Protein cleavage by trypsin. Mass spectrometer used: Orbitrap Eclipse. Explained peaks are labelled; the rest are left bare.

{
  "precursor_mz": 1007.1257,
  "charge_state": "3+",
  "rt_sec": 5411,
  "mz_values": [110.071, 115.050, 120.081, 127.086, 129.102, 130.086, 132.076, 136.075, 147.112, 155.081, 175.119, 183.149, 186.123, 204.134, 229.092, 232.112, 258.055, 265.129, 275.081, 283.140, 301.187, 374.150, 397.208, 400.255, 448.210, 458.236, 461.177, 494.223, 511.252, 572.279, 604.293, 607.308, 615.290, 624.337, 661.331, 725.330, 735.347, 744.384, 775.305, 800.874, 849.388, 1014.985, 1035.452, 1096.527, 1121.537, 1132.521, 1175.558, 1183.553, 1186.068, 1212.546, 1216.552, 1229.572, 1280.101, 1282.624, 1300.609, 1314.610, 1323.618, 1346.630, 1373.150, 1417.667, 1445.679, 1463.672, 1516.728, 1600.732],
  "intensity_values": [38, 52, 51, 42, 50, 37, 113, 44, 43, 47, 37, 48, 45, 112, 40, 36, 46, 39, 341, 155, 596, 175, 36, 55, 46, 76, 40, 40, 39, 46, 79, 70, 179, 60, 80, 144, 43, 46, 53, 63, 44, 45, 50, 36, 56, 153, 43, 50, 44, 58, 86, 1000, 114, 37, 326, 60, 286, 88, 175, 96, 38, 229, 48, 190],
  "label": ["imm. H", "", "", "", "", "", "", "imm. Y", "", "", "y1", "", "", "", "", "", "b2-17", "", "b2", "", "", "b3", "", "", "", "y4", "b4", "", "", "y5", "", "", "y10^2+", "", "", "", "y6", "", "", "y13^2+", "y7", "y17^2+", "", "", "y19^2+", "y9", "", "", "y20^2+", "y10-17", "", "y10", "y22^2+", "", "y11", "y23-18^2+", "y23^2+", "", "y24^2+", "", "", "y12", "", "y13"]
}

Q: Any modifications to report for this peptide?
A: Yes, the peptide is modified: carbamidomethylation on C2.

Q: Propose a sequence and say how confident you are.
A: NC[Carbamidomethyl]VSTSENVSDLIHYAPPWNYNPEGR [0.99]